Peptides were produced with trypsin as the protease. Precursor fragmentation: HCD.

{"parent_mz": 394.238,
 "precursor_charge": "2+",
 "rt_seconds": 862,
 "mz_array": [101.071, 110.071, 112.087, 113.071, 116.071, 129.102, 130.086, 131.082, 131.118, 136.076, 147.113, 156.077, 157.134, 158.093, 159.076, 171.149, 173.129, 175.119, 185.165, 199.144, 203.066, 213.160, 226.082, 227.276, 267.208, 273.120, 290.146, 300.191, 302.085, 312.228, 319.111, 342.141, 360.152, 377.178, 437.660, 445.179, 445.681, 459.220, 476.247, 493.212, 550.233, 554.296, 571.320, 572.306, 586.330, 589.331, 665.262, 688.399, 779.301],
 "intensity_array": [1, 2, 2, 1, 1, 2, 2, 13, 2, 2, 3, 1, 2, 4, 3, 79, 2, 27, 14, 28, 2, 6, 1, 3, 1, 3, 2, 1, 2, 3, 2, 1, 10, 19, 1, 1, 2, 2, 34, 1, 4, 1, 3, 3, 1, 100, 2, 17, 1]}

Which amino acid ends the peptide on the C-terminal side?
The residue is arginine (R).

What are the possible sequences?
{"VVLVSDR": 0.99}

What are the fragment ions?
imm R-17	112.087
y1-17	158.093
a2	171.149
y1	175.119
internal-VL-28	185.165
b2	199.144
internal-SD	203.066
internal-VL	213.160
y2-17	273.120
y2	290.146
internal-LVS	300.191
b3	312.228
y3-17	360.152
y3	377.178
y4-17	459.220
y4	476.247
y5-18	571.320
y5-17	572.306
y5	589.331
y6	688.399